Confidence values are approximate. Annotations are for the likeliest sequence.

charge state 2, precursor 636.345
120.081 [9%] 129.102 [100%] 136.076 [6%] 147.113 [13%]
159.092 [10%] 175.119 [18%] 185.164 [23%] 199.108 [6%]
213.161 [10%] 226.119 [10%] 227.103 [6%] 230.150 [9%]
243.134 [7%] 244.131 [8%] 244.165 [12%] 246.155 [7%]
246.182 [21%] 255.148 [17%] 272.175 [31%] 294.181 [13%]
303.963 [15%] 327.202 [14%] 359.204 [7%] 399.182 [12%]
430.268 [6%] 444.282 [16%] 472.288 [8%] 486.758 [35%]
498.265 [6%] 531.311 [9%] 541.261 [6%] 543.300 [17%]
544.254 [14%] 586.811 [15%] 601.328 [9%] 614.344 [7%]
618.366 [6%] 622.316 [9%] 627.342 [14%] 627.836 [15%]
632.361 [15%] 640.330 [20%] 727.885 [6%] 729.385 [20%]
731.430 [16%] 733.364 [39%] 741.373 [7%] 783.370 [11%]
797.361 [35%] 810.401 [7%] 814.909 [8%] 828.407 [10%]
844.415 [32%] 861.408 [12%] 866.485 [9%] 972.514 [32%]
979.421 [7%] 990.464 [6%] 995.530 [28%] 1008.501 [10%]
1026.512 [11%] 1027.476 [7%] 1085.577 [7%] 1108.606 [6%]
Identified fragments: 246.182 y2, 327.202 int. PTK, 430.268 y8²⁺, 444.282 y4, 531.311 y5, 541.261 b5, 622.316 b6-H2O, 627.342 parent-H2O²⁺, 627.836 parent-NH3²⁺, 632.361 y6, 640.330 b6, 731.430 y7, 741.373 b7, 810.401 b8-H2O, 828.407 b8, 1008.501 b10-H2O, 1026.512 b10
Plausible peptides:
1) Q[-17.0265]SVDKVTSPTKV, 0.70
Measured neutral mass: 1270.675 Da

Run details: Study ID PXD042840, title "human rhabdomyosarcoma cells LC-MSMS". Sample origin: Homo sapiens. Conditions of this sample: strain: RD cell line; EV-A71 strain H; material: cells; medium: DMEM with 2% FBS; treatment: EV-A71 infection + Pien Tze Huang; dose: 20 µg/mL Pien Tze Huang; MOI 0.01; time: 24 h. Proteins were subjected to digestion with trypsin. Acquired on Q Exactive HF with HCD.